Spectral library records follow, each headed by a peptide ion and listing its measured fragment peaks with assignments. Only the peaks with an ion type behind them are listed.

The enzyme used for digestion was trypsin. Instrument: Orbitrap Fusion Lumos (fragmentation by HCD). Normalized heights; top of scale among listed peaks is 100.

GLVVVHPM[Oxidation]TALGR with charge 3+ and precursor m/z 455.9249
[143.1167] 56 (a2)
[158.0916] 3 (y1-NH3)
[171.1115] 10 (b2)
[171.1479] 13 (int VV-CO)
[175.1175] 4 (y1)
[185.1633] 4 (int LV-CO)
[199.1425] 14 (int VV)
[209.1382] 9 (int VH-CO)
[213.1582] 2 (int LV)
[232.1384] 2 (y2)
[235.1172] 5 (int HP)
[237.1330] 21 (int VH)
[270.1800] 4 (b3)
[336.2009] 18 (int VVH)
[349.2008] 8 (y7-CH4SO++)
[381.2000] 12 (y7++)
[416.2596] 6 (y4)
[417.7303] 11 (y8-CH4SO++)
[435.2685] 9 (int VVVH)
[440.7242] 7 (y8-H2O++)
[449.7293] 20 (y8++)
[499.2623] 4 (y9++)
[516.7984] 3 (y10-CH4SO++)
[517.3052] 12 (y5)
[548.7969] 12 (y10++)
[566.3317] 5 (y11-CH4SO++)
[598.3312] 9 (y11++)
[600.3433] 8 (y6-CH4SO)
[664.3421] 6 (y6)
[697.3953] 100 (y7-CH4SO)
[761.3932] 59 (y7)
[834.4525] 13 (y8-CH4SO)
[898.4522] 6 (y8)
[933.5212] 8 (y9-CH4SO)
[997.5198] 4 (y9)
Certainty: 99%

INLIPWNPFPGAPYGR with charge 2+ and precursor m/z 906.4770
[159.0907] 5 (immonium W)
[175.1178] 7 (y1)
[183.1481] 7 (int IP-CO)
[199.1792] 5 (int LI-CO)
[200.1386] 3 (a2)
[211.1066] 4 (b2-NH3)
[211.1426] 5 (int IP)
[212.1015] 5 (int NP)
[226.1176] 3 (int PGA)
[227.1746] 3 (int LI)
[228.1329] 44 (b2)
[261.1215] 3 (int PY)
[284.1378] 6 (int PW)
[323.2061] 3 (b3-H2O)
[341.2164] 61 (b3)
[398.1800] 9 (int PWN)
[492.2536] 5 (y4)
[700.3376] 3 (y7-NH3)
[717.3627] 16 (y7)
[944.4548] 3 (y9-NH3)
[961.4823] 34 (y9)
[1075.5243] 11 (y10)
[1261.6013] 5 (y11)
[1341.6309] 3 (y12-NH3)
[1358.6553] 100 (y12)
Certainty: 99%